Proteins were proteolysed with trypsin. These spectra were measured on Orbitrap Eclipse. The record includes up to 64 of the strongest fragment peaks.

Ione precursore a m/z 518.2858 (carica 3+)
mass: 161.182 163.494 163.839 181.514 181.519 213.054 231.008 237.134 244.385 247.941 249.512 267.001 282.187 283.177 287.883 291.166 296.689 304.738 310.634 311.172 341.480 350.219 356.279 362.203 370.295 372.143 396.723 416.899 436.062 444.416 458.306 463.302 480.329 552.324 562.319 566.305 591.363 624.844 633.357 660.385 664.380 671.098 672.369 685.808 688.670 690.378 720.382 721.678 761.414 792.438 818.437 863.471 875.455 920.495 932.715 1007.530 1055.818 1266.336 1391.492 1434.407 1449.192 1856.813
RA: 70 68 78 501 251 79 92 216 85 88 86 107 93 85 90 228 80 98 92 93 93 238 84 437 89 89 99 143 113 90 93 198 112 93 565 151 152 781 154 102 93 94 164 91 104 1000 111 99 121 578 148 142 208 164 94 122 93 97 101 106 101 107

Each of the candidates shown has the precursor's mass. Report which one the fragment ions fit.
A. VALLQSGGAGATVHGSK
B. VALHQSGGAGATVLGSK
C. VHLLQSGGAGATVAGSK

Option C.

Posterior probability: 99%
Marked peaks: 237.134 is b2; 291.166 is y3; 350.219 is b3; 362.203 is y4; 396.723 is b8(2+); 463.302 is b4; 562.319 is y6; 591.363 is b5; 633.357 is y7; 660.385 is b6-H2O; 672.369 is y8-H2O; 690.378 is y8; 761.414 is y9; 792.438 is b8; 818.437 is y10; 863.471 is b9; 875.455 is y11; 920.495 is b10